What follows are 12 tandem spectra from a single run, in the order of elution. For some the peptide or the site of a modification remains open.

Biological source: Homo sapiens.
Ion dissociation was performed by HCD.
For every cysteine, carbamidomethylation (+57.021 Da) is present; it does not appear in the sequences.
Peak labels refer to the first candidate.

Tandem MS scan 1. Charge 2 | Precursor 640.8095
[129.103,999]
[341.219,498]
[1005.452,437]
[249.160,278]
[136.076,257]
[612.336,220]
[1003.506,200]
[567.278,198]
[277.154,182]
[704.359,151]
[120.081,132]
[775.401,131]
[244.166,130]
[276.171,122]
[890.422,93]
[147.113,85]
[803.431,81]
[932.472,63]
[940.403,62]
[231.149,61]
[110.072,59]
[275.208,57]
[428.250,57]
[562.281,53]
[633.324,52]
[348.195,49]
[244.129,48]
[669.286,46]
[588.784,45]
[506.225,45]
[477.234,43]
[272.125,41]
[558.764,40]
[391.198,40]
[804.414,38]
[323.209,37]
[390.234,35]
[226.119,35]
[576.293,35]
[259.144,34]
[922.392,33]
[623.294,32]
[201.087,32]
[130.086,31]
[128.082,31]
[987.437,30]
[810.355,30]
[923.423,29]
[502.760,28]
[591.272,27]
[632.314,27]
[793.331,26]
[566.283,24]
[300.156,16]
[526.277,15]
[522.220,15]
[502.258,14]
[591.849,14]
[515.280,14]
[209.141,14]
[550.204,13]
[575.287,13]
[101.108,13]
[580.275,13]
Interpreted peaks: 101.108 is imm. K, 120.081 is imm. F, 129.103 is y1-H2O+, 130.086 is y1-NH3+, 136.076 is imm. Y, 147.113 is y1+, 244.129 is internal KD, 244.166 is y2+, 259.144 is b2-NH3+, 272.125 is internal PSS, 276.171 is b2+, 323.209 is y3-H2O+, 341.219 is y3+, 391.198 is b3+, 428.250 is y4+, 506.225 is b4+, 515.280 is y5+, 522.220 is internal KDDY, 567.278 is y10++, 612.336 is y6+, 669.286 is b5+, 775.401 is y7+, 890.422 is y8+, 922.392 is b8-H2O+, 940.403 is b8+, 987.437 is y9-H2O+, 1005.452 is y9+
Best candidate: FKDDYPSSPPK - confident, 99%
Mods: none | Elemental formula: C59H85N13O19 | Cleavages seen: 10 of 10 | Protein's organism: Homo sapiens

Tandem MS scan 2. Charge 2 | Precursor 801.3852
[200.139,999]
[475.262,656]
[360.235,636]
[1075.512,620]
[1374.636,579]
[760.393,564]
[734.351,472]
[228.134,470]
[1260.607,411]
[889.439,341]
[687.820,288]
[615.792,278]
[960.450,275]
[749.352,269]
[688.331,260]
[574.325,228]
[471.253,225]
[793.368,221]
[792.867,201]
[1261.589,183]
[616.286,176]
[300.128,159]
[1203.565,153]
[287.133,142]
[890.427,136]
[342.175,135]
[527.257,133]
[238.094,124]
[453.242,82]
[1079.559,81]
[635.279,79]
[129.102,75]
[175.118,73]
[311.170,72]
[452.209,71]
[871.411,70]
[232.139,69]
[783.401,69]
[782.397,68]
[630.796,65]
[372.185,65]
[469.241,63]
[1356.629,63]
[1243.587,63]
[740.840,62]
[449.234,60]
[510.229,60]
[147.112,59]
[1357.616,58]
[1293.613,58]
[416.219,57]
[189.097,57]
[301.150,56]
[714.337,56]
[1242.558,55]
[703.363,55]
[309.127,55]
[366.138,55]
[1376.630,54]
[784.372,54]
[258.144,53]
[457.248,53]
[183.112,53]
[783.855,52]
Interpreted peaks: 129.102 is y1-H2O+, 147.112 is y1+, 200.139 is a2+, 228.134 is b2+, 300.128 is internal NGQ, 342.175 is b3+, 360.235 is y3+, 372.185 is y7-NH3++, 457.248 is y4-H2O+, 475.262 is y4+, 510.229 is b5-NH3+, 527.257 is b5+, 574.325 is y5+, 630.796 is y11++, 687.820 is y12++, 703.363 is y6+, 760.393 is y7+, 792.867 is parent-NH3++, 793.368 is parent-NH3++ iso1, 889.439 is y8+, 1075.512 is y9+, 1203.565 is y10+, 1260.607 is y11+, 1356.629 is y12-H2O+, 1357.616 is y12-NH3+, 1374.636 is y12+
Best candidate: NINGQWEGEVN[+0.9840]GRK - confident, 99%
Mods: deamidation on N11 | Elemental formula: C67H104N22O24 | Cleavages seen: 11 of 13 | Protein's organism: Homo sapiens

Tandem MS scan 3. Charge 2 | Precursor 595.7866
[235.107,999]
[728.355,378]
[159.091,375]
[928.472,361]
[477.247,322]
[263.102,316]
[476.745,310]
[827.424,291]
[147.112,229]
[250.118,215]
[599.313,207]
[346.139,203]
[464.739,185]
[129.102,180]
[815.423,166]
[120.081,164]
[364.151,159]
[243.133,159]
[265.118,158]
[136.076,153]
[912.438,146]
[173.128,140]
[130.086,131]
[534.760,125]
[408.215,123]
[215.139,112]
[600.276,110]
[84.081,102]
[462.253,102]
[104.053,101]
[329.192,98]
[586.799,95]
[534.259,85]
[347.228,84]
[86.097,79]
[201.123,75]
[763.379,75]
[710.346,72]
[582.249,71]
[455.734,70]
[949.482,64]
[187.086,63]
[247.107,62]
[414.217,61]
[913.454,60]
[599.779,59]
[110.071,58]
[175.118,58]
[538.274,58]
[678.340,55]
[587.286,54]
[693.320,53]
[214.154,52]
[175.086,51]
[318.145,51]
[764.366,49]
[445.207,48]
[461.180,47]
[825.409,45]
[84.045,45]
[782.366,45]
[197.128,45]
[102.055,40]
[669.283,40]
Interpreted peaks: 84.045 is imm. E-H2O, 84.081 is imm. K-NH3, 86.097 is imm. L/I, 102.055 is imm. E, 110.071 is imm. H, 120.081 is imm. F, 129.102 is y1-H2O+, 130.086 is y1-NH3+, 147.112 is y1+, 173.128 is internal TV-CO, 201.123 is internal TV, 235.107 is a2+, 263.102 is b2+, 346.139 is b3-H2O+, 347.228 is y3+, 364.151 is b3+, 414.217 is y7++, 445.207 is b4-H2O+, 455.734 is y8-H2O++, 462.253 is y4+, 464.739 is y8++, 538.274 is y9++, 599.313 is y5+, 710.346 is y6-H2O+, 728.355 is y6+, 827.424 is y7+, 928.472 is y8+
Best candidate: DFTVEHDSLK - confident, 99%
Mods: none | Elemental formula: C52H79N13O19 | Cleavages seen: 8 of 9

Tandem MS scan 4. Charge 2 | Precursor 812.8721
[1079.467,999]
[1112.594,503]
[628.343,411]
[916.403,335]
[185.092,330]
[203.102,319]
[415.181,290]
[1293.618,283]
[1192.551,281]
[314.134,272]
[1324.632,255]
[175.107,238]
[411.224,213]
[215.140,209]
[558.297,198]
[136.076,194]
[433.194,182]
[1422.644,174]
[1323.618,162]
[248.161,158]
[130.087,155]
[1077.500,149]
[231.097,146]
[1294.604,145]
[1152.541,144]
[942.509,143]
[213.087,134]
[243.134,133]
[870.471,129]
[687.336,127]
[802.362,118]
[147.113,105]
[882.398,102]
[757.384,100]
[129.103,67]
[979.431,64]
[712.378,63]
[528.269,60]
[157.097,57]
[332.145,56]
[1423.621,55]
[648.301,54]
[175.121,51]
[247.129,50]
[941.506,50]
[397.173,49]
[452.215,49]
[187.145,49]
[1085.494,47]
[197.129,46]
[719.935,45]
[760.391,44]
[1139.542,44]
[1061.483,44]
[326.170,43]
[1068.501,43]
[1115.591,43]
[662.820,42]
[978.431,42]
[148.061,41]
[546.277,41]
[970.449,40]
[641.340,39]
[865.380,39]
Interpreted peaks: 129.103 is y1-H2O+, 130.087 is y1-NH3+, 136.076 is imm. Y, 147.113 is y1+, 175.107 is a2+, 185.092 is b2-H2O+, 187.145 is internal TI-CO, 197.129 is internal TI-H2O, 203.102 is b2+, 213.087 is internal TE-H2O, 215.140 is internal TI, 231.097 is internal TE, 248.161 is y2+, 314.134 is b3-H2O+, 332.145 is b3+, 411.224 is y3+, 415.181 is b4-H2O+, 433.194 is b4+, 528.269 is b5-H2O+, 546.277 is b5+, 558.297 is y4+, 687.336 is y5+, 802.362 is y6+, 916.403 is y7+, 1079.467 is y8+, 1192.551 is y9+, 1422.644 is y11+
Best candidate: TTETIYNDEFYTK - confident, 99%
Mods: none | Elemental formula: C73H105N15O27 | Cleavages seen: 11 of 12 | Protein's organism: Homo sapiens

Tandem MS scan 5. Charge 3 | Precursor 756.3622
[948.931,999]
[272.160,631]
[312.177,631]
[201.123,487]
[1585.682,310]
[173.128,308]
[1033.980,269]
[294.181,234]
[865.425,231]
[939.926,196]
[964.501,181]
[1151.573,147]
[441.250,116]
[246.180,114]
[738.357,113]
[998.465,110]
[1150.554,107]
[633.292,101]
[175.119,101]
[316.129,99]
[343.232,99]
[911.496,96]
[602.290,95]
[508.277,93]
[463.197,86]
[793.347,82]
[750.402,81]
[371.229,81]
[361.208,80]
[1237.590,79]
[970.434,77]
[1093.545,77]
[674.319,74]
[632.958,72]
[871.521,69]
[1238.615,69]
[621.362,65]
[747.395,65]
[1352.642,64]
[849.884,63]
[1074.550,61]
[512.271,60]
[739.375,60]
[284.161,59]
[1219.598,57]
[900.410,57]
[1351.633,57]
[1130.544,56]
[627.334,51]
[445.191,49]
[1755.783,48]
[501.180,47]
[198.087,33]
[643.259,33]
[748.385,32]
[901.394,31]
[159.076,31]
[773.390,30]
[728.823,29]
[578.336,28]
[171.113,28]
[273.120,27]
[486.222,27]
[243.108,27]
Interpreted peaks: 171.113 is internal AV, 173.128 is a2+, 175.119 is y1+, 201.123 is b2+, 272.160 is b3+, 312.177 is y2+, 343.232 is a4+, 371.229 is b4+, 728.823 is y11++, 793.347 is y12++, 849.884 is y13++, 900.410 is y14++, 939.926 is y15-H2O++, 948.931 is y15++, 970.434 is y7+, 998.465 is y16++, 1033.980 is y17++, 1585.682 is y12+
Best candidate: SLAVPTIEELEDEEERN[+0.9840]HR - confident, 99%
Mods: deamidation on N17 | Elemental formula: C94H151N27O38 | Cleavages seen: 10 of 18 | Protein's organism: Homo sapiens
Likely also present: ASGGSGEVDELFDVK, 2+, precursor 755.36. Ions: 159.076 is b2+, 246.180 is y2+, 273.120 is b4+, 361.208 is y3+, 508.277 is y4+, 621.362 is y5+, 750.402 is y6+, 865.425 is y7+, 964.501 is y8+, 1093.545 is y9+, 1237.590 is y11+, 1351.633 is y13+

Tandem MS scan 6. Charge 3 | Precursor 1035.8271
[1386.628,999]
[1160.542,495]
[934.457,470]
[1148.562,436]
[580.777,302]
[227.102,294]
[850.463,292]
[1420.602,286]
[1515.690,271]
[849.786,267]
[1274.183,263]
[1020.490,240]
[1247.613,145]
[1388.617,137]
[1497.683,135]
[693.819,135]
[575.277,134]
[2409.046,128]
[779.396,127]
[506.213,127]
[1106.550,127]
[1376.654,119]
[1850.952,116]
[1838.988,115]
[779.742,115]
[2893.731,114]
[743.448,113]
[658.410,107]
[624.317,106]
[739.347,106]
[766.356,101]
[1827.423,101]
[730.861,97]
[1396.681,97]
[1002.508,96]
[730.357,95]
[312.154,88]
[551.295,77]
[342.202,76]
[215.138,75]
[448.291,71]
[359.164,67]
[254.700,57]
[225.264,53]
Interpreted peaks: 215.138 is internal TI, 227.102 is internal EP, 506.213 is y4+, 580.777 is y10++, 624.317 is b11++, 693.819 is y12++, 730.357 is b13-H2O++, 730.861 is b13-NH3++, 766.356 is y6+, 934.457 is y8+, 1002.508 is b9-H2O+, 1020.490 is b9+, 1148.562 is b10+, 1160.542 is y10+, 1247.613 is b11+, 1376.654 is b12+, 1386.628 is y12+, 1497.683 is y13-H2O+, 1515.690 is y13+
Best candidate: KTVQFSDDVQVETIEPEPEPAFIDEDK - probable, 90%
Mods: none | Elemental formula: C137H209N31O51 | Cleavages seen: 10 of 26 | Protein's organism: Homo sapiens

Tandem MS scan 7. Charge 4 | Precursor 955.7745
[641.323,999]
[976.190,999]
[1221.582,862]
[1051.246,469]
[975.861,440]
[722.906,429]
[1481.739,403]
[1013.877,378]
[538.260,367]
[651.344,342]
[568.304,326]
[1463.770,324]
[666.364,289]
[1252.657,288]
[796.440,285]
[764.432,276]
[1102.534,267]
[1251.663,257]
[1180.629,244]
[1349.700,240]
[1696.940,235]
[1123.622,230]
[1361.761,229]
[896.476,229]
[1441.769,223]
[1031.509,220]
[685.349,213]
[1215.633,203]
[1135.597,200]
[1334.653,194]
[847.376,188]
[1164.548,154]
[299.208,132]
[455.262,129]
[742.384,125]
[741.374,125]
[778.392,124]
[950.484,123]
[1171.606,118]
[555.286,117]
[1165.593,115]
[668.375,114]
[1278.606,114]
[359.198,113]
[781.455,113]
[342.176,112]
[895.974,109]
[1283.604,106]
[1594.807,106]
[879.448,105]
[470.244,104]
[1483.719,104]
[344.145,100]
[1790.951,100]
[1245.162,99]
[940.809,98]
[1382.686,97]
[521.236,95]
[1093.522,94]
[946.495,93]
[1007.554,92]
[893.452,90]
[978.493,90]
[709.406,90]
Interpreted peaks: 342.176 is internal NNI, 455.262 is internal NNIL, 538.260 is b6-NH3+, 555.286 is b6+, 641.323 is y7+, 651.344 is b7-NH3+, 668.375 is b7+, 741.374 is y15++, 764.432 is b8-NH3+, 778.392 is y8+, 781.455 is b8+, 879.448 is y9+, 895.974 is y18++, 896.476 is y18++ iso1, 975.861 is y28+++, 976.190 is y28+++ iso1, 978.493 is y10+, 1051.246 is y30+++, 1093.522 is y11+, 1164.548 is y12+, 1221.582 is y13+, 1334.653 is y14+, 1481.739 is y15+, 1594.807 is y16+, 1790.951 is y18+
Best candidate: LGGVNNILLPQGRPPVFQQPVIFLGADVTHPPAGDGK selected as M+1 - probable, 90%
Mods: none | Elemental formula: C175H276N48O48 | Cleavages seen: 15 of 36 | Protein's organism: Homo sapiens

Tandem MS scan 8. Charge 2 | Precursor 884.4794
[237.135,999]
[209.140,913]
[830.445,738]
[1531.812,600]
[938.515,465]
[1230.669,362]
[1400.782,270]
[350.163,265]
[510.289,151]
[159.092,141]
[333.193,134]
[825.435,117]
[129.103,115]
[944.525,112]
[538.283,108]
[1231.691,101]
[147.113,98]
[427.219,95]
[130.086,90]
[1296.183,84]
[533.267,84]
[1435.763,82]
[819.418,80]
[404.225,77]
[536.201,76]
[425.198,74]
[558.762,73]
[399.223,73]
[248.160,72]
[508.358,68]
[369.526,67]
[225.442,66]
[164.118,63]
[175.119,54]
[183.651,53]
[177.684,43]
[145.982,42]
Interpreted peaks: 129.103 is y1-H2O+, 130.086 is y1-NH3+, 147.113 is y1+, 159.092 is imm. W, 209.140 is a2+, 237.135 is b2+, 333.193 is y2+, 350.163 is b3-H2O+, 404.225 is y3+, 425.198 is b4+, 427.219 is internal PSLE, 510.289 is a5+, 533.267 is y4+, 538.283 is b5+, 825.435 is b8+, 830.445 is y7+, 938.515 is b9+, 1230.669 is y11+, 1400.782 is y13+, 1435.763 is b14+, 1531.812 is y14+
Best candidate: HVMGISSLLPSLEAWK - confident, 99%
Mods: none | Elemental formula: C81H130N20O22S | Cleavages seen: 10 of 15 | Protein's organism: Homo sapiens

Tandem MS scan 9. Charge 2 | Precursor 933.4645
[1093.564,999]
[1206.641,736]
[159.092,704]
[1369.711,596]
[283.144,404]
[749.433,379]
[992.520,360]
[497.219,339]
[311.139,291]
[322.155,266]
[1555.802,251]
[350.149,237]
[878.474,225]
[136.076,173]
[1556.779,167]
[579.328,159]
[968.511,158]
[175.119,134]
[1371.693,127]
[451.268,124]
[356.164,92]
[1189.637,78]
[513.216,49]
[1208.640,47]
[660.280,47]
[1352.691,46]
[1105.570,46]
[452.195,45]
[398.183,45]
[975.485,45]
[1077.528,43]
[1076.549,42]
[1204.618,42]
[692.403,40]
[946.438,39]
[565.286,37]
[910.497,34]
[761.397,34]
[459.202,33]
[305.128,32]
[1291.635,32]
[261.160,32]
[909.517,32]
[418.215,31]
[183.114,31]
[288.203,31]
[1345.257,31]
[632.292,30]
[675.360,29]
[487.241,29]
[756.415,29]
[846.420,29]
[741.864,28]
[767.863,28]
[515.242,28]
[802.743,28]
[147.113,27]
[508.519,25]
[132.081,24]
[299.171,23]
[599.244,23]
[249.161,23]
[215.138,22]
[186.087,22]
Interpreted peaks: 136.076 is imm. Y, 159.092 is imm. W, 175.119 is y1+, 215.138 is internal LT, 283.144 is a2+, 288.203 is y2+, 299.171 is internal GIQ, 311.139 is b2+, 322.155 is internal YW-CO, 350.149 is internal YW, 451.268 is y3+, 497.219 is b3+, 513.216 is internal YWY, 579.328 is y4+, 660.280 is b4+, 692.403 is y5+, 749.433 is y6+, 878.474 is y7+, 975.485 is y8-NH3+, 992.520 is y8+, 1076.549 is y9-NH3+, 1093.564 is y9+, 1189.637 is y10-NH3+, 1206.641 is y10+, 1352.691 is y11-NH3+, 1369.711 is y11+, 1555.802 is y12+
Best candidate: FYWYLTNEGIQYLR - confident, 99%
Mods: none | Elemental formula: C91H124N20O23 | Cleavages seen: 12 of 13 | Protein's organism: Homo sapiens

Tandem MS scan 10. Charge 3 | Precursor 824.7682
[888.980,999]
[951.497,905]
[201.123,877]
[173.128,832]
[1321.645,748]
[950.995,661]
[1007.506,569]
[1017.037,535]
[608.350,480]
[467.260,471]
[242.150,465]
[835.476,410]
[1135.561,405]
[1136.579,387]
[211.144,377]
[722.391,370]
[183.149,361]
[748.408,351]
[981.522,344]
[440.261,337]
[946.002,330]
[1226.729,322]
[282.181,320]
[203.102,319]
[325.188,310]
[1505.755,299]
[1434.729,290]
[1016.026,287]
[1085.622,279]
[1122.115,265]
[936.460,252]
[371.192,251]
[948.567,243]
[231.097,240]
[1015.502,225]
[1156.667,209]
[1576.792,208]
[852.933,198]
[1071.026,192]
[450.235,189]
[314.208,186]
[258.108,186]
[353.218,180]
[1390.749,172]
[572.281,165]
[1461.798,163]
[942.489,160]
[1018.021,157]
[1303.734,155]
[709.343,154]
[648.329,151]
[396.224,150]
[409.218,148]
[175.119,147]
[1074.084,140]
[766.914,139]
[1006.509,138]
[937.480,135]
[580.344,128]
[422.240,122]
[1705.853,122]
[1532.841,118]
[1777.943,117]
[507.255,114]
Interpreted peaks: 173.128 is a2+, 175.119 is y1+, 201.123 is b2+, 314.208 is b3+, 325.188 is internal PVQ, 371.192 is internal LQE, 396.224 is internal PVQA, 409.218 is y3+, 467.260 is internal PVQAA, 572.281 is y4+, 580.344 is internal PVQAAI, 709.343 is y5+, 852.933 is y14++, 936.460 is y7+, 942.489 is y16-NH3++, 950.995 is y16++, 951.497 is y16++ iso1, 1006.509 is y17-H2O++, 1007.506 is y8+, 1015.502 is y17++, 1071.026 is y18-NH3++, 1135.561 is y9+, 1321.645 is y10+, 1434.729 is y11+, 1505.755 is y12+, 1576.792 is y13+
Best candidate: TVLQEPVQAAIWQALNHYAYR selected as M+1 - probable, 90%
Mods: none | Elemental formula: C114H171N31O31 | Cleavages seen: 16 of 20 | Protein's organism: Homo sapiens

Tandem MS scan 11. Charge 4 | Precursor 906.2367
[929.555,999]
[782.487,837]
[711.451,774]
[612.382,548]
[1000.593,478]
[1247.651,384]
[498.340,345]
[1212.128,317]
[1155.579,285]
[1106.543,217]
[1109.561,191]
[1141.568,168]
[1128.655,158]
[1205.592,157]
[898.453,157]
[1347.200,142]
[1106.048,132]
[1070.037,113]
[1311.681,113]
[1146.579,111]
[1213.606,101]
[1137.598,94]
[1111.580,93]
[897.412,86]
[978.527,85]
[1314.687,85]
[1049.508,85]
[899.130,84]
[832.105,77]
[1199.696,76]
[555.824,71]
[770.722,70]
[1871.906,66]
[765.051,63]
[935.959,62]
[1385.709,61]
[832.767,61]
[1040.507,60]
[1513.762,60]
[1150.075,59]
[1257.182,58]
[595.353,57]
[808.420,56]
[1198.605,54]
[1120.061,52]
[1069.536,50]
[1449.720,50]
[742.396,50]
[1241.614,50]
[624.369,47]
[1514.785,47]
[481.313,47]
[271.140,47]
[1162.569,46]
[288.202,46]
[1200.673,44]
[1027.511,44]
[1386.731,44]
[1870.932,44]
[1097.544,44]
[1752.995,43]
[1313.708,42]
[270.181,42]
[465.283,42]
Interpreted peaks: 270.181 is b3+, 271.140 is internal AQA, 288.202 is y2+, 465.283 is y8++, 481.313 is y4-NH3+, 498.340 is y4+, 595.353 is b6-H2O+, 612.382 is y5+, 711.451 is y6+, 742.396 is b7+, 770.722 is b22+++, 782.487 is y7+, 808.420 is b23+++, 832.105 is b24+++, 898.453 is b26+++, 929.555 is y8+, 935.959 is b17++, 978.527 is b9+, 1000.593 is y9+, 1069.536 is b20++, 1070.037 is b20++ iso1, 1109.561 is b10+, 1120.061 is b21++, 1128.655 is y10+, 1146.579 is b22-H2O++, 1155.579 is b22++, 1199.696 is y11+, 1212.128 is b23++, 1247.651 is b24++, 1257.182 is y24++, 1311.681 is b25++, 1313.708 is y25-H2O++, 1347.200 is b26++, 1449.720 is b13+, 1870.932 is b17+
Best candidate: VIGTLEEVHMPQN[+0.9840]GINHPGITALAQAFAVNPLLR - likely, 80%; VIGTLEEVHMPQNGIN[+0.9840]HPGITALAQAFAVNPLLR - unlikely, 10%; VIGTLEEVHMPQ[+0.9840]NGINHPGITALAQAFAVNPLLR - unlikely, 5%
Same sequence; the site is what is uncertain.
Protein's organism: Homo sapiens

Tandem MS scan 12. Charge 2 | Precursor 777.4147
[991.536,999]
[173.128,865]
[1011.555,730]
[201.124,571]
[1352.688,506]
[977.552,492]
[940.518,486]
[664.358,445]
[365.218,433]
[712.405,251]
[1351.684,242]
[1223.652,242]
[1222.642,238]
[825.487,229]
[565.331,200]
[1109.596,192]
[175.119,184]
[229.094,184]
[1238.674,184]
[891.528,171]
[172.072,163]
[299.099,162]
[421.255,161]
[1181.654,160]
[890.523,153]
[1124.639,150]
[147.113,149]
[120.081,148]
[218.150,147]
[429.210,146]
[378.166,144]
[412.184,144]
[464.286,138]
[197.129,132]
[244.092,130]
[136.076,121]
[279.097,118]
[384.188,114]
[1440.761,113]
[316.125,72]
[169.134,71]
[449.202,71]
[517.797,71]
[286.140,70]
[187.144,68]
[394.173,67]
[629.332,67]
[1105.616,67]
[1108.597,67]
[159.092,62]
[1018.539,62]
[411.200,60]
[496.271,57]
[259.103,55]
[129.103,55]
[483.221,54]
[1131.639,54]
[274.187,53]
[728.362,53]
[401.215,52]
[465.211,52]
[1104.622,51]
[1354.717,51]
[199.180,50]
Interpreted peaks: 120.081 is imm. F, 129.103 is y1-H2O+, 147.113 is y1+, 173.128 is a2+, 201.124 is b2+, 218.150 is y2+, 365.218 is y3+, 412.184 is b5-H2O+, 464.286 is y4+, 565.331 is y5+, 712.405 is y6+, 825.487 is y7+, 940.518 is y8+, 1011.555 is y9+, 1124.639 is y10+, 1181.654 is y11+, 1238.674 is y12+, 1440.761 is y14+
Best candidate: ISN[+0.9840]GGLADIFTVFAK - probable, 90%; ISNGGLADIFTVFAK selected as M+1 - unlikely, 10%
The extra dalton could be deamidation or an isotope peak.
Mods: deamidation on N3 | Elemental formula: C72H112N16O22 | Cleavages seen: 14 of 14 | Protein's organism: Homo sapiens
Likely also present: TVENMSIIGWFVR, 2+, precursor 776.40. Ions: 175.119 is y1+, 274.187 is y2+, 421.255 is y3+, 664.358 is y5+, 890.523 is y7+, 977.552 is y8+, 1108.597 is y9+, 1222.642 is y10+, 1351.684 is y11+